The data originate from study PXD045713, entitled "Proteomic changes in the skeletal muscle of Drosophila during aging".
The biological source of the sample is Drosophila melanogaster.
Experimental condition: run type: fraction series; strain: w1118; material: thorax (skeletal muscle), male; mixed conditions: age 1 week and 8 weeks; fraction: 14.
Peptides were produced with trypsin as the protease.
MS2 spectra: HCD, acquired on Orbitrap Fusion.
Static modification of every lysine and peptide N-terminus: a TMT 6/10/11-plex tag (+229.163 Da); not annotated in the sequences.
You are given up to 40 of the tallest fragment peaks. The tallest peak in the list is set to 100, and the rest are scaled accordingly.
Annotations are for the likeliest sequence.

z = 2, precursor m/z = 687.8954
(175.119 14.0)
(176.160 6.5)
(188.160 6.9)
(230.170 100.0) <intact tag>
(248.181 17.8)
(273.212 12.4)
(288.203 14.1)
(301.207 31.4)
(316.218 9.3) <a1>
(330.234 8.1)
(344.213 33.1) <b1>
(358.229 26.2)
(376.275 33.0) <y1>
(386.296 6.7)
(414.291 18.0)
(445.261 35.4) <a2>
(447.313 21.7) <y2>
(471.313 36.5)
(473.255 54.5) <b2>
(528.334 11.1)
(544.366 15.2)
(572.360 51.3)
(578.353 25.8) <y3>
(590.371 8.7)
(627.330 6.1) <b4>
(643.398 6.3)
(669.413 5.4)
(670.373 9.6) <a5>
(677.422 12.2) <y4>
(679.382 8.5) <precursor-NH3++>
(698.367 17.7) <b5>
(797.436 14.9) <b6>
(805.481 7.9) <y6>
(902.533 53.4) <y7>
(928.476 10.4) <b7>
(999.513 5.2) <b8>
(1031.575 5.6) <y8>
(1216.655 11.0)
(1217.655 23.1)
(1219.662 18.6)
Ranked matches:
1. NEPGAVMAK (0.99)
Modified residues: only the fixed ones | Intensity explained: 57% | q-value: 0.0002 | Species: Drosophila melanogaster | Observed mass: 1373.776 Da